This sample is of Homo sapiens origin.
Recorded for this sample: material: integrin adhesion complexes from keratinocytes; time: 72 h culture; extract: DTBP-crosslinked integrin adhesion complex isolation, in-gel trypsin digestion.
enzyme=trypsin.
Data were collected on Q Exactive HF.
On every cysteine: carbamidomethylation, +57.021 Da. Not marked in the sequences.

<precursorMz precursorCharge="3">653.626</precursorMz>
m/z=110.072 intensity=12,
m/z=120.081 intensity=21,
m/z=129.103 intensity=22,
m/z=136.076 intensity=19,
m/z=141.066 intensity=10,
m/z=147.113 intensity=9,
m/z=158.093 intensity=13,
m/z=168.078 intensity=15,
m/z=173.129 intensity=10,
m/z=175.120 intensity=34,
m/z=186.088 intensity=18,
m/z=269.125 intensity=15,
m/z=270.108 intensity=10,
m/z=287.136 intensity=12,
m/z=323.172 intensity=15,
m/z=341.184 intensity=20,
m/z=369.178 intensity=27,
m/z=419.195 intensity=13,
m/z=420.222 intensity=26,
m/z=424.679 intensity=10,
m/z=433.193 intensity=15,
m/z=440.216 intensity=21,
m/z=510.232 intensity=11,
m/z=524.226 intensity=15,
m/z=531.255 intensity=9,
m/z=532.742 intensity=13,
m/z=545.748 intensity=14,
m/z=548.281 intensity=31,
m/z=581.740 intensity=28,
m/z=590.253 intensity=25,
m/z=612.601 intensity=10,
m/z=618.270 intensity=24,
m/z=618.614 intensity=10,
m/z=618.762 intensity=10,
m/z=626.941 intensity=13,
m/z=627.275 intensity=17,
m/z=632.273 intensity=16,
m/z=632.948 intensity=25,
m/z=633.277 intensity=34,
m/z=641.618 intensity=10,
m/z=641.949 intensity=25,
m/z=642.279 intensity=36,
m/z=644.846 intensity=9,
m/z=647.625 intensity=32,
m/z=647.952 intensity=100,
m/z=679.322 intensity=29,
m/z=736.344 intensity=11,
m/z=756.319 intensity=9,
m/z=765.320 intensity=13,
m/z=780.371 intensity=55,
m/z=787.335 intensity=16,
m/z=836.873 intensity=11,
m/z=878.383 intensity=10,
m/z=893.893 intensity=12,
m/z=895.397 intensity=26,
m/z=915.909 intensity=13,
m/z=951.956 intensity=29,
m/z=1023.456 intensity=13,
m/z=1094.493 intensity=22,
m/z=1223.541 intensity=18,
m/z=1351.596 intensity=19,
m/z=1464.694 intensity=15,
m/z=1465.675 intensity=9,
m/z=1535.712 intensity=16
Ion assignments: nothing assigned
Hits: unassigned
Measured neutral mass: 1957.856 Da